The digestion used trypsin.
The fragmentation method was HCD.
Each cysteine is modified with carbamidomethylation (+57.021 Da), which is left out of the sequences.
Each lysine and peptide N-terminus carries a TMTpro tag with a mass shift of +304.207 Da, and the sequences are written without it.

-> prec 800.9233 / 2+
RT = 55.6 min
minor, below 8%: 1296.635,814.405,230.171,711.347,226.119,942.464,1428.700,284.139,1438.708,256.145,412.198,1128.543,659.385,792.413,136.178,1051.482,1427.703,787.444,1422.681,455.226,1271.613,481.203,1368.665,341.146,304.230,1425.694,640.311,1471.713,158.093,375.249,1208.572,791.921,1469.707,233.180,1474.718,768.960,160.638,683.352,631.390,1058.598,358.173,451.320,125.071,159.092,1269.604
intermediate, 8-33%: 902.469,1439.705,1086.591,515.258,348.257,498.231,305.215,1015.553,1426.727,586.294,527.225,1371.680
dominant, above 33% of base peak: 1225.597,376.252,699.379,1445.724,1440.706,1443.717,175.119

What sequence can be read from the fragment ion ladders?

The precursor sits at m/z 800.9233 with charge 2+, so the neutral mass is 1599.832 Da.

y ladder as read from the C-terminus, with water plus a proton (19.018) as the base:
y1 175.119: +156.101 = R
y? 515.258: +340.139 = a stretch of undetermined residues
y? 586.294: +71.036 = A
y? 699.379: +113.085 = L/I
y? 814.405: +115.026 = D
y? 942.464: +128.059 = Q
y? 1128.543: +186.079 = W
y? 1225.597: +97.054 = P
Between the last y ion and the whole peptide (MH+): 375.24 = A with the terminal +304.21

Start at 1.007 (a proton) and follow the b series from the N-terminus:
b1 376.252: +375.245 = A with the terminal +304.21
b3 659.385: +283.133 = a gap, perhaps P + W
b4 787.444: +128.059 = Q
b5 902.469: +115.025 = D
b6 1015.553: +113.084 = L/I
b7 1086.591: +71.038 = A
b? 1426.727: +340.136 = a stretch of undetermined residues
End of the b ladder to MH+ - H2O: 156.10 = R

Sequence with mass gaps: APWQDLA{340.136}R. Each L may be isoleucine.

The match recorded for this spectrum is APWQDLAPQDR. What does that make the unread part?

340.136: PQD, 340.138 by calculation
The peptide's calculated mass is 1599.833 Da.

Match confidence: confident, 99%
Interpreted peaks: 1225.597 [y(10)]; 376.252 [b(1)]; 699.379 [y(6)]; 175.119 [y(1)]; 902.469 [b(5)]; 1086.591 [b(7)]; 515.258 [y(4)]; 348.257 [a(1)]; 498.231 [y(4)-NH3]; 305.215 [intact tag]; 1015.553 [b(6)]; 1426.727 [b(10)]; 586.294 [y(5)]; 527.225 [internal PWQD]; 814.405 [y(7)]; 711.347 [internal PWQDLA]; 226.119 [internal PQ]; 942.464 [y(8)]; 284.139 [internal PW]; 256.145 [internal PW-CO]; 412.198 [internal PWQ]; 1128.543 [y(9)]; 659.385 [b(3)]; 792.413 [precursor-NH3²⁺]; 787.444 [b(4)]; 341.146 [internal PQD]; 640.311 [internal PWQDL]; 158.093 [y(1)-NH3]; 1208.572 [y(10)-NH3]; 791.921 [precursor-H2O²⁺]; 631.390 [a(3)]; 1058.598 [a(7)]; 159.092 [immonium W]